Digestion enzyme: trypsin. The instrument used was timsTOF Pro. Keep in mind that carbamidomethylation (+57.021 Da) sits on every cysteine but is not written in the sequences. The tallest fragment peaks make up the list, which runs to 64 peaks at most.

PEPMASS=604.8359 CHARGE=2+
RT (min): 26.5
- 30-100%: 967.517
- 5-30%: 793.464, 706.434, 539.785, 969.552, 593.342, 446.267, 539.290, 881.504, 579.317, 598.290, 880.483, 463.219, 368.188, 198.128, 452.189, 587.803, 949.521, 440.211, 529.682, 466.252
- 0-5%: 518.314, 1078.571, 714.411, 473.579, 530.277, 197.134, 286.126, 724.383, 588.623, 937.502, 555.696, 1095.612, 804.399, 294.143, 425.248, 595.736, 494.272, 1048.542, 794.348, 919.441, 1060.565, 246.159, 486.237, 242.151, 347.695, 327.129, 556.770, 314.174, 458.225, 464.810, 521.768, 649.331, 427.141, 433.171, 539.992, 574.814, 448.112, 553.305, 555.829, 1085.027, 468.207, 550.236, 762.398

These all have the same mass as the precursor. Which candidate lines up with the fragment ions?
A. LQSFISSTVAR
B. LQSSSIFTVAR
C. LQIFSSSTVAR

Chosen: B (LQSSSIFTVAR). Count of matched b and y ions: 5 for A, 8 for B and 4 for C.

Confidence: 0.99
Peak identities: 246.159 [y2] | 446.267 [y4] | 593.342 [y5] | 706.434 [y6] | 793.464 [y7] | 880.483 [y8] | 967.517 [y9] | 242.151 [b2] | 949.521 [y9-H2O] | 1078.571 [y10-NH3] | 539.290 [y10-H2O++] | 539.785 [y10-NH3++]